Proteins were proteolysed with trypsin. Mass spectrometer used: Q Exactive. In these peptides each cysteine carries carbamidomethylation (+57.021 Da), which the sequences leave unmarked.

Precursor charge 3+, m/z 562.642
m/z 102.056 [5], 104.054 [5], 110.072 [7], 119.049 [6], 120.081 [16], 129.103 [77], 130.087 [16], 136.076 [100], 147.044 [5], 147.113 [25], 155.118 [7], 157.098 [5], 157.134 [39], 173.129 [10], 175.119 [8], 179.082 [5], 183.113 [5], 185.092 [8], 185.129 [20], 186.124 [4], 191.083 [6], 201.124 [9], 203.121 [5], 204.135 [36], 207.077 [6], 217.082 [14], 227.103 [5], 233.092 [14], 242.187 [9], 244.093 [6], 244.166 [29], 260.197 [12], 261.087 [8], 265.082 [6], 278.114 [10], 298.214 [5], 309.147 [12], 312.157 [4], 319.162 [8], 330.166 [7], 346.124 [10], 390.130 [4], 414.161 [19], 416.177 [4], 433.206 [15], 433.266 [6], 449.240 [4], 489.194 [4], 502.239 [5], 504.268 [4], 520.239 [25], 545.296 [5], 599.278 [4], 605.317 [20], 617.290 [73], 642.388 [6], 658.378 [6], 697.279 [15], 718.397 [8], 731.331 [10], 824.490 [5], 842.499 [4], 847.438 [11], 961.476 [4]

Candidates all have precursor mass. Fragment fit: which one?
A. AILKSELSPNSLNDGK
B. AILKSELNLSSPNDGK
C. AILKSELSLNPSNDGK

Candidate C, AILKSELSLNPSNDGK. b and y ions matched: 8 for A, 9 for B and 12 for C.

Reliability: confident, 99%
Fragment matches: imm. E at 102.056, y1-H2O at 129.103, y1-NH3 at 130.087, y1 at 147.113, a2 at 157.134, b2 at 185.129, y2-H2O at 186.124, y2 at 204.135, b3 at 298.214, y6 2+ at 309.147, int SEL-H2O at 312.157, y3 at 319.162, int SEL at 330.166, int PSND at 414.161, y4-NH3 at 416.177, y4 at 433.206, y5 at 520.239, y6-H2O at 599.278, y6 at 617.290, b6 at 642.388, y7 at 731.331, b8-H2O at 824.490, b8 at 842.499
Probable second peptide in the scan: YNELTDELK, 2+, precursor 562.78. Ions: y2 at 260.197, b2 at 278.114, y4 at 504.268, y5 at 605.317, y6 at 718.397, y7 at 847.438